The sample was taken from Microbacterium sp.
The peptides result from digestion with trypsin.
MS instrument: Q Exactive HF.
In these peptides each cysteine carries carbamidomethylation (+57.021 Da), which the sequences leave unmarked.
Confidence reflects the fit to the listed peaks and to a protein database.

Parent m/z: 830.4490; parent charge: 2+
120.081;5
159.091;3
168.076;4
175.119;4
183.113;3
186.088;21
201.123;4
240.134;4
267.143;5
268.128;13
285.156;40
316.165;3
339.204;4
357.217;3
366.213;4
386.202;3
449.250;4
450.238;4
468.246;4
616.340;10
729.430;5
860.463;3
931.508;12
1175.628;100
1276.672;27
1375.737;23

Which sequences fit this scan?
1. QGVVTPFAMIALQER (prob. 99%)

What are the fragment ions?
175.119 y1
616.340 y5
729.430 y6
860.463 y7
931.508 y8
1175.628 y10
1276.672 y11
1375.737 y12
186.088 b2
285.156 b3
168.076 b2-H2O
267.143 b3-H2O
268.128 b3-NH3
366.213 b4-H2O
468.246 b5-NH3
183.113 internal VT-H2O
201.123 internal VT
316.165 internal PFA
120.081 imm F

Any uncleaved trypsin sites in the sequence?
No.

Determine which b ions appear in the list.
b2 and b3.

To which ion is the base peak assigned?
The identity of the m/z 1175.628 peak is y10: the last 10 residues (PFAMIALQER), charge 1+.